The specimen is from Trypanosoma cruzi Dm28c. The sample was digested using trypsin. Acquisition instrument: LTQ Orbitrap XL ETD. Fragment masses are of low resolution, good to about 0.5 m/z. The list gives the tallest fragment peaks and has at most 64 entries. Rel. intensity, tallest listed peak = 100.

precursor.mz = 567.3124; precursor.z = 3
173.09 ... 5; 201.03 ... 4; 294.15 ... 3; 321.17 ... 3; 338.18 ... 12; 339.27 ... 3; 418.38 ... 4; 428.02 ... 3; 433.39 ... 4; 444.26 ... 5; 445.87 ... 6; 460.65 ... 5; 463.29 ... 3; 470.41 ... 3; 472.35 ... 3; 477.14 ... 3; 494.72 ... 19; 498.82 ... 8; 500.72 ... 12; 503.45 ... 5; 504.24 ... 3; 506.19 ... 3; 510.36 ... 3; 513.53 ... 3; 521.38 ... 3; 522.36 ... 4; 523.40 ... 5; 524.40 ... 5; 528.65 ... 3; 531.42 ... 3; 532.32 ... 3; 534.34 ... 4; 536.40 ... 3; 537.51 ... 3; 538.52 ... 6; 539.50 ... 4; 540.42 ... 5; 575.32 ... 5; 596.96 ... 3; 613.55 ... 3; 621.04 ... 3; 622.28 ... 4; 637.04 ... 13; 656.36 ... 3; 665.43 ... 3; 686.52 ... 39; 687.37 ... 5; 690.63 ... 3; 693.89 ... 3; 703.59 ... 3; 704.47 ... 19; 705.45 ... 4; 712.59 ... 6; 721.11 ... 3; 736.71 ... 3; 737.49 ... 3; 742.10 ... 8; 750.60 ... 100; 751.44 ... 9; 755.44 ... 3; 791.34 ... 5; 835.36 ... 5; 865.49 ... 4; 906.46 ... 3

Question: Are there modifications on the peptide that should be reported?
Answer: No, none.

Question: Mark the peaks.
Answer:
- 444.26: y4
- 575.32: y5
- 704.47: y6
- 835.36: y7
- 906.46: y8
- 637.04: y11++
- 686.52: y12++
- 750.60: y13++
- 500.72: y13+++
- 201.03: b2
- 865.49: b8
- 494.72: y13-H2O+++
- 173.09: a2
- 705.45: y6 isotope

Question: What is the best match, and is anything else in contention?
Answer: SLQVRPIAMEMPTVK (almost certain, 99%)

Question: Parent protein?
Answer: Uncharacterized protein (TCDM_10494, V5B791), residues 197 to 211.